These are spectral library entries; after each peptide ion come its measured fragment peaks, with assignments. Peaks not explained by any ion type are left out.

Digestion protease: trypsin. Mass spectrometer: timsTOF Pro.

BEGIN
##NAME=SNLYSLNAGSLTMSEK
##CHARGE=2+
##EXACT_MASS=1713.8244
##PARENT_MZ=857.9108
mz	intensity	label
202.077	19.3	b2
315.164	33.1	b3
363.182	13.3	y3
364.180	14.0	internal-LYS
478.222	50.4	b4
494.224	12.2	y4
547.247	68.8	b5-H2O
548.225	12.9	b5-NH3
565.251	30.3	b5
595.267	62.6	y5
650.342	14.1	a6
660.329	22.8	b6-H2O
678.326	24.5	b6
748.365	13.2	y14-H2O^2+
757.374	25.3	y14^2+
792.377	47.1	b7
795.378	37.7	y7
846.393	10.4	b8-NH3
849.403	15.7	precursor-NH3^2+
852.402	100.0	y8
902.433	11.0	b9-H2O
906.420	15.4	y9-NH3
923.437	23.9	y9
1037.483	26.2	y10
1150.556	19.3	y11
1220.580	13.0	y12-NH3
1237.594	80.5	y12
1334.637	12.4	b13-H2O
1383.616	12.4	y13-NH3
END
Confidence in the match: 99%

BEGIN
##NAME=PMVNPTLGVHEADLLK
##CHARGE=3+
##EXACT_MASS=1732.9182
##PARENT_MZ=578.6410
mz	intensity	label
328.166	79.4	b3
345.157	35.3	internal-MVN
373.277	24.0	y3
413.223	19.0	y7^2+
442.211	58.0	b4
453.165	33.7	internal-HEAD
491.264	17.5	y9^2+
521.241	20.6	b5-H2O
541.323	17.3	y5-H2O
547.812	46.0	y10^2+
559.342	69.2	y5
589.828	39.5	y11-NH3^2+
598.327	36.7	y11^2+
637.853	25.3	y12-H2O^2+
640.305	19.6	b6
646.856	68.4	y12^2+
681.318	27.9	b13^2+
688.373	20.9	y6
695.371	20.9	y13-NH3^2+
753.392	15.4	b7
807.438	17.3	y7-H2O
810.396	15.9	b8
825.427	100.0	y7
981.526	90.8	y9
1094.632	17.0	y10
1195.658	24.4	y11
END
Confidence in the match: 99%

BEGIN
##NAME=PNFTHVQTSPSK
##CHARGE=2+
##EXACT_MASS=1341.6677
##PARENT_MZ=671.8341
mz	intensity	label
234.142	32.1	y2
331.193	22.0	y3
418.223	27.9	y4
519.271	32.9	y5
566.300	18.4	y10^2+
569.280	20.2	a5
589.770	18.7	b11-H2O^2+
597.264	32.7	b5
614.301	16.1	y11-H2O^2+
623.313	21.5	y11^2+
647.331	28.6	y6
662.835	22.1	precursor-H2O^2+
663.330	50.1	precursor-NH3^2+
668.346	15.9	a6
696.335	13.7	b6
746.390	69.6	y7
824.388	16.2	b7
865.438	17.2	y8-H2O
883.448	100.0	y8
925.440	23.7	b8
994.472	36.6	b9-H2O
1012.480	51.7	b9
1196.563	17.8	b11
END
Confidence in the match: 99%